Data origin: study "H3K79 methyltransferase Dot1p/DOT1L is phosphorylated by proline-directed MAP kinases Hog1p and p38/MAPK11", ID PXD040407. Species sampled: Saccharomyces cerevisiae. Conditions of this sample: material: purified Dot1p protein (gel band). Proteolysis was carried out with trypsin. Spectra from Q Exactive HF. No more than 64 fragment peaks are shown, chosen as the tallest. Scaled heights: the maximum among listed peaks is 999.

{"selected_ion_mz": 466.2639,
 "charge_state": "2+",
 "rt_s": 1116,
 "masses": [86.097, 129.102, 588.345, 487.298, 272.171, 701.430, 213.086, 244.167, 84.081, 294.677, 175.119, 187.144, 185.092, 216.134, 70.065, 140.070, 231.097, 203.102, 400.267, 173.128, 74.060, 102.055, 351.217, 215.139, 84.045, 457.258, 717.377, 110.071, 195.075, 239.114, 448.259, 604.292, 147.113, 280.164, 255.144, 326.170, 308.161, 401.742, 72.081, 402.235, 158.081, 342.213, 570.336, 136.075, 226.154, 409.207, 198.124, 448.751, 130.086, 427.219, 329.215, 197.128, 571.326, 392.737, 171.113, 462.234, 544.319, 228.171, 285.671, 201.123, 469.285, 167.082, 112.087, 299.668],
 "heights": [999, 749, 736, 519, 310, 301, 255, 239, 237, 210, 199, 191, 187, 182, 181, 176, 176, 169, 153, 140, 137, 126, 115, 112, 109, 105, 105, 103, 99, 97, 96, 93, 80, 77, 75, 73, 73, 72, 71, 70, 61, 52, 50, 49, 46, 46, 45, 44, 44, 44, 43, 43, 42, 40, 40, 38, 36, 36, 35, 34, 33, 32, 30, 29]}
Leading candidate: ETLTSKPR
Conf.: 99%
Mods: none | Chemical formula: C39H70N12O14 | Calculated monoisotopic mass: 930.5134 Da | Share of listed intensity explained: 67% | Cleavages seen: 7 of 7 | Source protein: Serine/threonine-protein kinase PTK2/STK2 (PTK2, P47116) | Residues: 615-622 | Organism: Saccharomyces cerevisiae | Measured neutral mass: 930.513 Da | Order not fixed by the main ion series: none
Peak identities: {"70.065": "immonium P", "74.060": "immonium T", "84.045": "immonium E-H2O", "84.081": "immonium K-NH3", "86.097": "immonium L/I", "102.055": "a1", "112.087": "immonium R-NH3", "175.119": "y1", "187.144": "int. TL-CO", "197.128": "int. TL-H2O", "198.124": "int. SK-H2O", "203.102": "a2", "213.086": "b2-H2O", "215.139": "int. TL", "216.134": "int. SK", "226.154": "int. KP", "231.097": "b2", "255.144": "y2-NH3", "272.171": "y2", "285.671": "y5-H2O²⁺", "294.677": "y5²⁺", "326.170": "b3-H2O", "342.213": "y6-H2O²⁺", "351.217": "y6²⁺", "392.737": "y7-H2O²⁺", "400.267": "y3", "401.742": "y7²⁺", "427.219": "b4-H2O", "457.258": "precursor-H2O²⁺", "469.285": "y4-H2O", "487.298": "y4", "570.336": "y5-H2O", "588.345": "y5", "701.430": "y6"}